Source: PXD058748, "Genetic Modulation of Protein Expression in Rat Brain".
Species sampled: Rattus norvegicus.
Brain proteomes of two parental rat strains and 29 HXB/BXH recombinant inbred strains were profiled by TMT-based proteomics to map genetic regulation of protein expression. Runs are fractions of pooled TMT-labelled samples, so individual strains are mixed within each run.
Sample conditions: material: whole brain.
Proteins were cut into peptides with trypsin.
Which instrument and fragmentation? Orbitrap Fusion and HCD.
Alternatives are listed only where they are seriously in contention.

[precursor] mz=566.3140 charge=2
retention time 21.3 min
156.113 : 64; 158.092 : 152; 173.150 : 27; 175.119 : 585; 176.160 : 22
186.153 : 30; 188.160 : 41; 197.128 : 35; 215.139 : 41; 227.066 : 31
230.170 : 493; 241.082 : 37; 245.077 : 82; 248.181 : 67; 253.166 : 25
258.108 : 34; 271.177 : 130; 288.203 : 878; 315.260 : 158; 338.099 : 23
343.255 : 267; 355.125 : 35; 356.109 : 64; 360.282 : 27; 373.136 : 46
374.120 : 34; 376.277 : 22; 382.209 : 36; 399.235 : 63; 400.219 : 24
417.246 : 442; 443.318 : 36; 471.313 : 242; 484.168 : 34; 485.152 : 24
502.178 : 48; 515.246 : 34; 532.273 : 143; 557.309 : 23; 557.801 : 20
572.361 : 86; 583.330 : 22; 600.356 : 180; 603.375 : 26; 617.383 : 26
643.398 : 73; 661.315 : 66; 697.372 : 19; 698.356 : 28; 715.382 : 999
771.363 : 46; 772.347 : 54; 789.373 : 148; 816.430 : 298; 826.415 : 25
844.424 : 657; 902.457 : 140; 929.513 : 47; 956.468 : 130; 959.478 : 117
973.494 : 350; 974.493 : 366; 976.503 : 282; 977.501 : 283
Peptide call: (tmt)-LQEDELR (85%); (tmt)-LQEDEIR (10%)
PTMs: a TMT 6/10/11-plex tag on the N-terminus
Formula: C45[13C]4H83N12[15N]O17
Calculated mass: 1130.6134 Da
Mass error: +0.0 ppm
Order not shown by the fragments: none
Fragment annotation (top candidate): y1-17 158.092; y1 175.119; internal-ED-18 227.066; tag ion 230.170; internal-ED 245.077; internal-QE 258.108; y2-17 271.177; y2 288.203; a1 315.260; b1 343.255; internal-QED-18 355.125; internal-EDE-18 356.109; internal-QED 373.136; internal-EDE 374.120; y3-18 399.235; y3-17 400.219; y3 417.246; a2 443.318; b2 471.313; internal-QEDE 502.178; y4-17 515.246; y4 532.273; p-18(2+) 557.309; p-17(2+) 557.801; a3 572.361; b3-17 583.330; b3 600.356; y5 661.315; b4-18 697.372; b4-17 698.356; b4 715.382; y6-18 771.363; y6-17 772.347; y6 789.373; a5 816.430; b5-18 826.415; b5 844.424